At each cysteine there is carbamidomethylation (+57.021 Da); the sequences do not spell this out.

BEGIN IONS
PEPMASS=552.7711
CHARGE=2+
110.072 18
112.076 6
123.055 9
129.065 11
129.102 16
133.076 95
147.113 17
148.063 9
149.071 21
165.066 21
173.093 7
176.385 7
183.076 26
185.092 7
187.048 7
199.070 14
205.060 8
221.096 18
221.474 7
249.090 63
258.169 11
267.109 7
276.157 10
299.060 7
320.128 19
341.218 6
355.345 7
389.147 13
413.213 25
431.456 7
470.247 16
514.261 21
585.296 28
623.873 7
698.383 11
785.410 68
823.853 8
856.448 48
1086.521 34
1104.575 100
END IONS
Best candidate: M(ox)TASLATHEK, probability 0.99
Calculated monoisotopic mass: 1103.5281 Da
Mass error: -0.4 ppm
Observed mass: 1103.528 Da
Residues the ladder does not order: M1-T2
What each peak is: 110.07 [H immonium], 129.10 [y1-H2O], 147.11 [y1], 173.09 [internal-TA], 185.09 [b2-CH4SO], 221.10 [a2], 249.09 [b2], 267.11 [internal-HE], 276.16 [y2], 320.13 [b3], 389.15 [b4-H2O], 413.21 [y3], 470.25 [y9-H2O++], 514.26 [y4], 585.30 [y5], 698.38 [y6], 785.41 [y7], 856.45 [y8]

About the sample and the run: Source species: Danio rerio. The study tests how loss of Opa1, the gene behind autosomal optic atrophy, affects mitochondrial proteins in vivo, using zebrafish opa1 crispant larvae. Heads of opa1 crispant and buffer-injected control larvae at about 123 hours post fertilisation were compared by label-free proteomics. 25 larval heads lysed in LYSE buffer with beads and sonication; iST kit (PreOmics) digestion; C18 nano-LC (Ultimate 3000 RSLCnano) on Q Exactive, HCD; MaxQuant label-free quantification. Recorded for this sample: material: larval heads. The protease used was trypsin. Acquisition was done on Q Exactive. Peaks come from MaxQuant's processed lists, in which most multiply charged fragments are given as 1+.